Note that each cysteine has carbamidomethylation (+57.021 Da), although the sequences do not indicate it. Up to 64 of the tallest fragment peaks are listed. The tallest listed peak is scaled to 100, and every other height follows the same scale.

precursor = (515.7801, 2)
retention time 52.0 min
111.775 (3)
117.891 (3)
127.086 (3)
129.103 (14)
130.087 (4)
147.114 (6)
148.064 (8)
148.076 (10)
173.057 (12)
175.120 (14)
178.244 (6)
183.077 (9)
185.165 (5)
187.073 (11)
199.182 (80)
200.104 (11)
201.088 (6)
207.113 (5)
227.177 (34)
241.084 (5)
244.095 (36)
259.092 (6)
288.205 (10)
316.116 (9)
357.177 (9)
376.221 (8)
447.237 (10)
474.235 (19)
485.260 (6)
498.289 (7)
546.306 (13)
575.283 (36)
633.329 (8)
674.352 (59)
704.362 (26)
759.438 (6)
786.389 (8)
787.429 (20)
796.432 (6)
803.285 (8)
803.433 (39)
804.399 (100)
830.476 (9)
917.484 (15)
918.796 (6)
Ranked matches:
* IIEEVNTGR - 99%
Modified residues: none | Molecular formula: C43H75N13O16 | Theoretical neutral mass: 1029.5455 Da | Precursor error: +0.2 ppm | Share of listed intensity explained: 38% | Bond coverage: 5 of 8 | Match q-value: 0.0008 | Precursor neutral mass: 1029.546 Da
Identified fragments: 804.40 (y7+), 199.18 (a2+), 227.18 (b2+), 917.48 (y8+), 175.12 (y1+), 546.31 (y5+), 447.24 (y4+), 786.39 (y7-H2O+), 485.26 (b4+)
Likely interfering peptide: DGAIVTPSDR (2+, m/z 515.76): 173.06 (b2+), 244.10 (b3+), 474.24 (y4+), 575.28 (y5+), 674.35 (y6+)

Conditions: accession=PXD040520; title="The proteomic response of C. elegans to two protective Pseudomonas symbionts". The material is from Caenorhabditis elegans. Sample conditions: material: whole body; genotype: wild type; treatment: Pseudomonas lurida MYb11; time: 12 h post L4 (young adult); medium: peptone-free medium plates. Digested with trypsin. Measured on Orbitrap Fusion Lumos (HCD).